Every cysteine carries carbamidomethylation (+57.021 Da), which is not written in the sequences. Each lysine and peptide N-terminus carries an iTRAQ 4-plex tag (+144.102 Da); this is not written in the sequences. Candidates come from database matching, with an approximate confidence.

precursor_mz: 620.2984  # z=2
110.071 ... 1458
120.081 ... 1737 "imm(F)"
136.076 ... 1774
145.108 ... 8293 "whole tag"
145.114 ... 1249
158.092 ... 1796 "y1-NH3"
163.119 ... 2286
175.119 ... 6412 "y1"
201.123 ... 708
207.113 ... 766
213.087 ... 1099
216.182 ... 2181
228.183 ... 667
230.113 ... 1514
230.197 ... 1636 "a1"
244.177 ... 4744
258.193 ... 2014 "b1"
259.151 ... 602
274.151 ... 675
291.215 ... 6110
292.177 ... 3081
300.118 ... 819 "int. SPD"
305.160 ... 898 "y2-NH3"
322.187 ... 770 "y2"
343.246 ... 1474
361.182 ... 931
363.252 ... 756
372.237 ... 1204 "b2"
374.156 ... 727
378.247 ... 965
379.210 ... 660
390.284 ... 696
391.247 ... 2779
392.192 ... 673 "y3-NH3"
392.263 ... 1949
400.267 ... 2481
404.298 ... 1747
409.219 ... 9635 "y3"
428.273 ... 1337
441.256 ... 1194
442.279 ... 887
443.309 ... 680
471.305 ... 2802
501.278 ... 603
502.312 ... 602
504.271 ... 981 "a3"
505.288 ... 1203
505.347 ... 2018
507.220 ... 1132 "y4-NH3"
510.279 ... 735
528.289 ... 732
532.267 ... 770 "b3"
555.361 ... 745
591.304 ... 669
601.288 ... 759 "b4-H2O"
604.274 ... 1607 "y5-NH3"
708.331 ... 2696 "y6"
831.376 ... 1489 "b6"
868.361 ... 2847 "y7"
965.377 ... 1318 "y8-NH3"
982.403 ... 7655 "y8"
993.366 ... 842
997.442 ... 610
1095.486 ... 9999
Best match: LNCSPDSFR
Conf.: confident, 99%
Elemental formula: C49[13C]3H82N15[15N]O17S
Calculated mass: 1238.5836 Da
Precursor mass error: -1.1 ppm
Share of listed intensity explained: 45%
Cleavages seen: 6 of 8
Species: Mus musculus
Neutral mass: 1238.582 Da

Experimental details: Taxon: Mus musculus. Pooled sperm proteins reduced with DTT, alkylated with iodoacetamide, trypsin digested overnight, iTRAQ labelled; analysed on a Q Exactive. Conditions of this sample: material: sperm; itraq mix: Cmtm4 knockout and wild type. Proteins were proteolysed with trypsin. Instrument: Q Exactive.